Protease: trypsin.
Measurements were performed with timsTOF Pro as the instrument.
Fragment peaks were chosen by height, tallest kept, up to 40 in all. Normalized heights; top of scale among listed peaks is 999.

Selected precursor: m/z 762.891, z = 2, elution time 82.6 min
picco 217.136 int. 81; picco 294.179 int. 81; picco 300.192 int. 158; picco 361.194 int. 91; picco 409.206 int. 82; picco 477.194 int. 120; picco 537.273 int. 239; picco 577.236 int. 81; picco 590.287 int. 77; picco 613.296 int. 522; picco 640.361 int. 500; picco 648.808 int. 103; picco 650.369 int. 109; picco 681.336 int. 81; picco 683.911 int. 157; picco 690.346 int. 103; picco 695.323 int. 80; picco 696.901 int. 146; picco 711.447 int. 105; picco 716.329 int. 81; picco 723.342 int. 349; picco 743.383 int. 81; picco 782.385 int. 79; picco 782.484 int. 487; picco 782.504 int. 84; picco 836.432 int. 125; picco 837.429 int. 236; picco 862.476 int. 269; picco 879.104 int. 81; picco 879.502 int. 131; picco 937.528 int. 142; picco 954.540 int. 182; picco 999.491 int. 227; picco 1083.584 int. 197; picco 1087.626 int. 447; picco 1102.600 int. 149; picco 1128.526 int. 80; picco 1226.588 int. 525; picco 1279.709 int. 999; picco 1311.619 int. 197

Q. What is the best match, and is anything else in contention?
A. VLSPEYLWQDFK
Match confidence: confident, 99%

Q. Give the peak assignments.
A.
613.296: y9++
723.342: y5+
537.273: y4+
999.491: y7+
300.192: b3+
836.432: y6+
477.194: internal SPEY
409.206: y3+
294.179: y2+
577.236: internal WQDF
1128.526: y8+

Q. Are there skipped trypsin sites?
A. No, none.

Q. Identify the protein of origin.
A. Globoside alpha-1,3-N-acetylgalactosaminyltransferase 1-like isoform X1 (LOC113048790, A0A6P6K5L5, Carassius auratus), residues 344 to 355; it is shared, with other genes numbering 20.